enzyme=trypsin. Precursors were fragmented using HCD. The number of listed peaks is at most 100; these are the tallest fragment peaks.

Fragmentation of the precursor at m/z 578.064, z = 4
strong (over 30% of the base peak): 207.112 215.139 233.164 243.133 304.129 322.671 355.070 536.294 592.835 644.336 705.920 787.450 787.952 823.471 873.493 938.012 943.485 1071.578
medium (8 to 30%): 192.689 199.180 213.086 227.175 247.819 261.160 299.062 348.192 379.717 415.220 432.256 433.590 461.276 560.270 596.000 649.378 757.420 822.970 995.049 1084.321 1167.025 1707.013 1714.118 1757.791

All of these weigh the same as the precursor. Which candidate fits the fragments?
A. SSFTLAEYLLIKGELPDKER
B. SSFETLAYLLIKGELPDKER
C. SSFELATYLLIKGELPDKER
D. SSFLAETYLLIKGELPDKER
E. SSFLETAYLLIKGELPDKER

Option E, SSFLETAYLLIKGELPDKER.

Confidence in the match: confident, 99%
Fragment matches: 199.180 -> int. LL-CO, 213.086 -> int. PD, 215.139 -> int. LE-CO, 227.175 -> int. LL, 233.164 -> int. FL-CO, 243.133 -> int. LE, 261.160 -> int. FL, 304.129 -> b3-H2O, 322.671 -> y5++, 348.192 -> int. SFL, 415.220 -> int. LETA, 432.256 -> y3, 461.276 -> int. AYLL, 536.294 -> y9++, 592.835 -> y10++, 644.336 -> y5, 649.378 -> y11++, 705.920 -> y12++, 757.420 -> y6, 787.450 -> y13++, 787.952 -> y13++ iso1, 822.970 -> y14++, 823.471 -> y14++ iso1, 873.493 -> y15++, 938.012 -> y16++, 943.485 -> y8, 1071.578 -> y9